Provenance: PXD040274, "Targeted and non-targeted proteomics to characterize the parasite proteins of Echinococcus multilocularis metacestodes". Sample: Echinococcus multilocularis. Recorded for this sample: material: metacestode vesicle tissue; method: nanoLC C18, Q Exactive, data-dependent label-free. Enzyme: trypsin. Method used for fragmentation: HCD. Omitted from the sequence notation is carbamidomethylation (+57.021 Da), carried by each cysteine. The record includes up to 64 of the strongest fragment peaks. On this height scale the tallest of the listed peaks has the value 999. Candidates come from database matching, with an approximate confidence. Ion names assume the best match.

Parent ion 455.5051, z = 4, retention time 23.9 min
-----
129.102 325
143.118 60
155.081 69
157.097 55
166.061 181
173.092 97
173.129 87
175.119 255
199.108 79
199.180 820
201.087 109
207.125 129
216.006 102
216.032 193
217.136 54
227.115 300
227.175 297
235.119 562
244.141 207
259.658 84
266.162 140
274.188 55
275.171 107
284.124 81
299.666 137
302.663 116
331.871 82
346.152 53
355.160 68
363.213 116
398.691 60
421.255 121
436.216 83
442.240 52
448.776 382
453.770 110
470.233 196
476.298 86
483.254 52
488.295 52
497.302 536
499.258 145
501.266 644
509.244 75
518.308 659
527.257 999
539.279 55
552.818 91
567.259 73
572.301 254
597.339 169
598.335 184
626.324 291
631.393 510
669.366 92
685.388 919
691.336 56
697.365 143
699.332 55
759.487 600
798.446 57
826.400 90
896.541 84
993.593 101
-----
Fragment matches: 129.102 (internal-GV-CO); 157.097 (internal-GV); 173.092 (internal-AE-CO); 175.119 (y1+); 201.087 (internal-AE); 207.125 (internal-PH-CO); 227.115 (b2-NH3+); 235.119 (internal-PH); 244.141 (b2+); 259.658 (y4++); 266.162 (internal-HK); 274.188 (y2+); 284.124 (internal-PEG); 331.871 (y8+++); 363.213 (internal-PHK); 421.255 (y3+); 442.240 (a4+); 448.776 (y7++); 470.233 (b4+); 476.298 (internal-PHKL); 497.302 (y8++); 499.258 (a5+); 509.244 (b5-H2O+); 518.308 (y4+); 527.257 (b5+); 552.818 (y9-H2O++); 597.339 (y10++); 626.324 (b6+); 631.393 (y5+); 669.366 (a7+); 697.365 (b7+); 759.487 (y6+); 826.400 (b8+); 896.541 (y7+); 993.593 (y8+)
Top hit: SRPEGVAEPHKLPFVR (almost certain)
Modified residues: none
Chemical formula: C82H131N25O22
Monoisotopic mass: 1817.9901 Da
Share of listed intensity explained: 61%
From protein: NADP dependent malic enzyme (EmuJ_000695200, A0A068Y3R1)
Measured neutral mass: 1817.991 Da
Residues whose order the peaks leave open: S1-R2, P3-E4